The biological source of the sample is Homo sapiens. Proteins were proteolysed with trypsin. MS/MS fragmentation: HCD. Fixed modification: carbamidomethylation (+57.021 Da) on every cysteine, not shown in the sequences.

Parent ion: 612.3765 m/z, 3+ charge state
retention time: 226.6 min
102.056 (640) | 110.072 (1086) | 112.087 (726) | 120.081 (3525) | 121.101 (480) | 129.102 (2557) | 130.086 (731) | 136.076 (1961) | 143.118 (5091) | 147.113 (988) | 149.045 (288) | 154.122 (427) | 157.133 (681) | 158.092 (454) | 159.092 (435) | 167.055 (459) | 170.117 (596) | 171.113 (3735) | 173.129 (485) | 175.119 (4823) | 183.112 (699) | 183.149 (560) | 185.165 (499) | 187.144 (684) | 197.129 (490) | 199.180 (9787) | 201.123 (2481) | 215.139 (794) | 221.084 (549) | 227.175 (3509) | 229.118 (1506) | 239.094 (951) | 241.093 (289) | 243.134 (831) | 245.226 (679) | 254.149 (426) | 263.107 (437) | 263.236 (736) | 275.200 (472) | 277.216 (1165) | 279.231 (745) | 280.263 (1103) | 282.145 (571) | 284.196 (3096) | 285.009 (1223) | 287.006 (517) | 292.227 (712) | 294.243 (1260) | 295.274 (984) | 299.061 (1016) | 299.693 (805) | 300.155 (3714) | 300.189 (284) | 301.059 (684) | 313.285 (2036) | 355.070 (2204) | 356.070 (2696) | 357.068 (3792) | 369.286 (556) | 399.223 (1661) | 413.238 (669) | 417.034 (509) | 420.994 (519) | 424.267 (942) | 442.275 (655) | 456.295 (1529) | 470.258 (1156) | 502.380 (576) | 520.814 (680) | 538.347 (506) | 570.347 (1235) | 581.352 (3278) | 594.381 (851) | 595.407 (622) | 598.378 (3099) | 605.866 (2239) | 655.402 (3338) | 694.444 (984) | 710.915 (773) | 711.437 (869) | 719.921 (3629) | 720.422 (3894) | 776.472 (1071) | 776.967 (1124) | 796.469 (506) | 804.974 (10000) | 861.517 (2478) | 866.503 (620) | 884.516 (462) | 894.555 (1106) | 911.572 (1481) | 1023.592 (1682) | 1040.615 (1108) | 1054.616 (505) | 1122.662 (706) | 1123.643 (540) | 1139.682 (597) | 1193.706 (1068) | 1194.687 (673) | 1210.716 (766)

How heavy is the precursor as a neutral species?
1834.108 Da = 3 × (m/z − 1.00728).

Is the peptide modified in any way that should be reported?
No, there is none to report.

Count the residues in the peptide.
Length: 17 residues.

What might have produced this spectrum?
ILGIEVAVESLLPGIRR (prob. 0.99)

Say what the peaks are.
- imm. E, 102.056
- imm. R-NH3, 112.087
- internal LG-CO, 143.118
- y1-NH3, 158.092
- internal LG, 171.113
- internal SL-CO, 173.129
- y1, 175.119
- internal SL-H2O, 183.112
- a2, 199.180
- internal SL, 201.123
- internal IE-CO, 215.139
- b2, 227.175
- internal EV, 229.118
- internal IE, 243.134
- internal GIE-H2O, 282.145
- b3, 284.196
- y5 2+, 299.693
- internal GIE, 300.155
- internal GIEV, 399.223
- internal LGIE, 413.238
- internal PGIR, 424.267
- y8 2+, 456.295
- y9 2+, 520.814
- y10 2+, 570.347
- y5-NH3, 581.352
- y5, 598.378
- y11 2+, 605.866
- y12 2+, 655.402
- y13-H2O 2+, 710.915
- y13 2+, 719.921
- y13 2+ 13C, 720.422
- y14 2+, 776.472
- y14 2+ 13C, 776.967
- y15-NH3 2+, 796.469
- y15 2+, 804.974
- y16 2+, 861.517
- y8-NH3, 894.555
- y8, 911.572
- y9-NH3, 1023.592
- y9, 1040.615
- y10-NH3, 1122.662
- y10, 1139.682
- y11-NH3, 1193.706
- y11, 1210.716